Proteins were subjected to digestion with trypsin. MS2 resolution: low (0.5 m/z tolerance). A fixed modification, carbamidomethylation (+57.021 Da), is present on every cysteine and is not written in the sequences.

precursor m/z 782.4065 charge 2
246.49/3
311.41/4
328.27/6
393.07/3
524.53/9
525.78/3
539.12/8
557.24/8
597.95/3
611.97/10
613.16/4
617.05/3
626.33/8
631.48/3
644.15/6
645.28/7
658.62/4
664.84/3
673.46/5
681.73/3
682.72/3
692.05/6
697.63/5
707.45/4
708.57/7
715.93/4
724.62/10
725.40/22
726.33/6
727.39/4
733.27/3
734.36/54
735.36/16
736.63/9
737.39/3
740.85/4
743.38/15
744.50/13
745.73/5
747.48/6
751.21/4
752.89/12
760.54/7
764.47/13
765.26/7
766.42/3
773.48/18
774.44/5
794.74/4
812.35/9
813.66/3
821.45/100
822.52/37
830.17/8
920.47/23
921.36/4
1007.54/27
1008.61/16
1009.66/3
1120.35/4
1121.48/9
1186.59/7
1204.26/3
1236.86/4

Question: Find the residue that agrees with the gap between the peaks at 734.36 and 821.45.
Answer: The interval measures 87.09 and matches serine (S), residue mass 87.03.

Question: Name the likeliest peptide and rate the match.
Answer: VTQDLSVSPIYDAR - confident, 99%

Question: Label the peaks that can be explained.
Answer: 557.24: b5+, 626.33: b6-H2O+, 725.40: b7-H2O+, 734.36: y6+, 735.36: y6+ isotope, 743.38: b7+, 773.48: p-H2O++, 812.35: b8-H2O+, 821.45: y7+, 822.52: y7+ isotope, 920.47: y8+, 921.36: y8+ isotope, 1007.54: y9+, 1008.61: y9+ isotope, 1186.59: b11-NH3+

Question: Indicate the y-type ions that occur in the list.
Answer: y6, y7, y8 and y9.

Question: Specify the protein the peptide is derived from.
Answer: 1,4-alpha-glucan-branching enzyme (M408DRAFT_77107, A0A0C3AGF4), residues 141 to 154.

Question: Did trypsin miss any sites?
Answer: No missed cleavages.